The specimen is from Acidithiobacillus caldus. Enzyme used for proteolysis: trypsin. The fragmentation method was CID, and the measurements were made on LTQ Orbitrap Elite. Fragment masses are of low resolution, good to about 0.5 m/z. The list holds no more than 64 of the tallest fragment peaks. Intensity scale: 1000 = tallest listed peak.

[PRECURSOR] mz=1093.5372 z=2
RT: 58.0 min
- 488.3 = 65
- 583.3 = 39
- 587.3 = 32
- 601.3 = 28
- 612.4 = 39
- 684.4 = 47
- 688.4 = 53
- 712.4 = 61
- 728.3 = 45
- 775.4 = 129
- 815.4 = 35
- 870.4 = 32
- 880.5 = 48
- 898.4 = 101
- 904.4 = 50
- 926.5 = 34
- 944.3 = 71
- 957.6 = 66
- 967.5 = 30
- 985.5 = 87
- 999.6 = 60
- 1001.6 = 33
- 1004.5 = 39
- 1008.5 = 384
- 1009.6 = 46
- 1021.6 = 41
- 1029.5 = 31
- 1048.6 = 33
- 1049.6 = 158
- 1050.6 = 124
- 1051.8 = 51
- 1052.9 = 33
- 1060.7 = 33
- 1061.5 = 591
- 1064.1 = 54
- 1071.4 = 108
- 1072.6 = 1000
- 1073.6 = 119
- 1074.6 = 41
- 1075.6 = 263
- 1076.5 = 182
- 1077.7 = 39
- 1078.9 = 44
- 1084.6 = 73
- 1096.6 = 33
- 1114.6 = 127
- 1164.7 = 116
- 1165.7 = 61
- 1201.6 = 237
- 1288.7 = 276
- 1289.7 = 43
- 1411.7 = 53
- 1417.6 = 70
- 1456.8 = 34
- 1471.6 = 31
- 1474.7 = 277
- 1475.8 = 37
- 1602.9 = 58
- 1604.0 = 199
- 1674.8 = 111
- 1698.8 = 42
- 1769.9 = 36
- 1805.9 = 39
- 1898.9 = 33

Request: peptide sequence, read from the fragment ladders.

The precursor, m/z 1093.5372 with charge state 2+, has neutral mass 2185.060 Da.

In the y series, reading runs from the C-terminus and begins at water plus a proton (19.018):
y ion 488.3: +469.3 = an unresolved gap
y ion 587.3: +99.0 = V
y ion 688.4: +101.1 = T
y ion 775.4: +87.0 = S
y ion 904.4: +129.0 = E
y ion 1072.6: +168.2 = tentatively A + P, order unknown
y ion 1201.6: +129.0 = E
y ion 1288.7: +87.1 = S
y ion 1417.6: +128.9 = E
y ion 1474.7: +57.1 = G
y ion 1674.8: +200.1 = tentatively A + E, or C + P, or L/I + S, or T + V, order unknown
y ion 1805.9: +131.1 = M
Final y -> MH+: 380.2 = an unresolved gap

b ladder from the N-terminus, baseline proton = 1.007:
b ion 583.3: +582.3 = an unresolved gap
b ion 712.4: +129.1 = E
b ion 898.4: +186.0 = tentatively W, or A + D, or E + G, or S + V, order unknown
b ion 985.5: +87.1 = S
b ion 1114.6: +129.1 = E
b ion 1411.7: +297.1 = an unresolved gap
b ion 1698.8: +287.1 = tentatively M + R, or T + W, order unknown
b ion 1769.9: +71.1 = A
b ion 1898.9: +129.0 = E
From the end of the b ladder to the whole peptide (MH+, less water): 269.2 = tentatively L/I + R, order unknown

The complement of y 1674.8 lies 71.0 from b 583.3: A

So far the sequence reads <gap 380.2>MAEGESE<gap 168.2>ESTVAE<gap 269.2>, with masses in place of the unread parts.

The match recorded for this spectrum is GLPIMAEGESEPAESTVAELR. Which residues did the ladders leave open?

380.2 Da is GLPI, whose residues add up to 380.242.
168.2 Da is PA, whose residues add up to 168.090.
269.2 Da is LR, whose residues add up to 269.185.
Peptide mass: 2185.057 Da (calculated).

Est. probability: 99%
Marked peaks: 488.3 (y4); 583.3 (b6); 587.3 (y5); 601.3 (y11(2+)); 684.4 (a7); 688.4 (y6); 712.4 (b7); 775.4 (y7); 870.4 (a9); 880.5 (b9-18); 898.4 (b9); 904.4 (y8); 967.5 (b10-18); 985.5 (b10); 1008.5 (y19(2+)); 1072.6 (y10); 1073.6 (y10 isotope); 1084.6 (p-18(2+)); 1096.6 (b11-18); 1114.6 (b11); 1201.6 (y11); 1288.7 (y12); 1289.7 (y12 isotope); 1411.7 (b14); 1417.6 (y13); 1456.8 (y14-18); 1474.7 (y14); 1475.8 (y14 isotope); 1674.8 (y16); 1698.8 (b17); 1769.9 (b18); 1805.9 (y17); 1898.9 (b19)